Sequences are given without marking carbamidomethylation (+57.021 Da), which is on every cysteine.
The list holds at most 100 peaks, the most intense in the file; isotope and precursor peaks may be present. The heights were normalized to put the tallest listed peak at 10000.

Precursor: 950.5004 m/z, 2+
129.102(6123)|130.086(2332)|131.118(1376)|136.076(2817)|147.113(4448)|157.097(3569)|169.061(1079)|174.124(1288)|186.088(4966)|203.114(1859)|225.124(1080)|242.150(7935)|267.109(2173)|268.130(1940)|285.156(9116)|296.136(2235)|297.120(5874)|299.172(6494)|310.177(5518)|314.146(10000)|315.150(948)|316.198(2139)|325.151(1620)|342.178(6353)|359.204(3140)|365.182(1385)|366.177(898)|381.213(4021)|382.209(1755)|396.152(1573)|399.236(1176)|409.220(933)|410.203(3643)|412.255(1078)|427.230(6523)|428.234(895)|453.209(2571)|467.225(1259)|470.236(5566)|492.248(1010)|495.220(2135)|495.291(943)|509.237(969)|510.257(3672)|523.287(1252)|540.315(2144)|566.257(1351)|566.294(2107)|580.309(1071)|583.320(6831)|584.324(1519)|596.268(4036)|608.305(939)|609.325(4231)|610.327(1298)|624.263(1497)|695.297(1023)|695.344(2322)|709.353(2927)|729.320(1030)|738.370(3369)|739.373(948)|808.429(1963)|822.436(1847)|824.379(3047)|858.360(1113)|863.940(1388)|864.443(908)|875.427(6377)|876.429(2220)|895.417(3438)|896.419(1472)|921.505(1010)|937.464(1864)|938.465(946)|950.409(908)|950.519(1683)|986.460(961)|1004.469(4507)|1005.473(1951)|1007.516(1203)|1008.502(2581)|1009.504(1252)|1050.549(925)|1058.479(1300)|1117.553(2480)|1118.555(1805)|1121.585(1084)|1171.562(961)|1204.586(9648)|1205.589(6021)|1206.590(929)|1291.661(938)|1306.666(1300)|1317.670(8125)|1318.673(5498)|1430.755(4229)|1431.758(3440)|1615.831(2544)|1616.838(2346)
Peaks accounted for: internal-QGQ 314.146 | y_10 1204.586 | b_2 285.156 | y_11 1317.670 | internal-QL 242.150 | b_5 583.320 | internal-QGQL 427.230 | internal-GQL 299.172 | y_7 875.427 | b_3 342.178 | a_1 129.102 | y_10 M+1 1205.589 | b_4 470.236 | y_2 310.177 | y_11 M+1 1318.673 | internal-QG 186.088 | y_8 1004.469 | y_1 147.113 | y_5 609.325 | y_12 1430.755 | y_3 381.213 | y_4 510.257 | b_1 157.097 | y_12 M+1 1431.758 | y_6 738.370 | immonium Y 136.076 | b_4-NH3 453.209 | y_14 1615.831 | y_9 1117.553 | y_14 M+1 1616.838 | y_1-NH3 130.086 | y_7 M+1 876.429 | internal-EH 267.109 | internal-EHEV 495.220 | b_5-NH3 566.294 | y_8 M+1 1005.473 | b_2-NH3 268.130 | y_9 M+1 1118.555 | b_3-NH3 325.151 | internal-EHE 396.152 | b_5 M+1 584.324 | y_15-NH3++ 863.940 | y_5 M+1 610.327 | internal-SIEH 467.225 | internal-GQLL 412.255 | y_4-H2O 492.248 | internal-IEHE 509.237 | y_8-H2O 986.460 | internal-QGQ M+1 315.150 | y_6 M+1 739.373 | b_11 1291.661 | y_10 M+2 1206.590 | y_15-NH3++ M+1 864.443 | internal-HEV 366.177 | internal-QGQL M+1 428.234
Proposed sequence: [Carbamyl]-LQGQLLSIEHEVEAYK
Match probability: 0.99
Mods: carbamylation on the N-terminus
Mass error: +6.6 ppm
Taxon: Homo sapiens
Measured neutral mass: 1898.986 Da

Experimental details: Organism of origin: Homo sapiens. Conditions of this sample: clinical group: histologically normal; time: fetal; material: brain; extract: basic reversed-phase peptide fractionation; method: basic reversed-phase fractionation, LTQ Orbitrap Elite; fraction: 09. Cleaved with trypsin. Frag. method: HCD.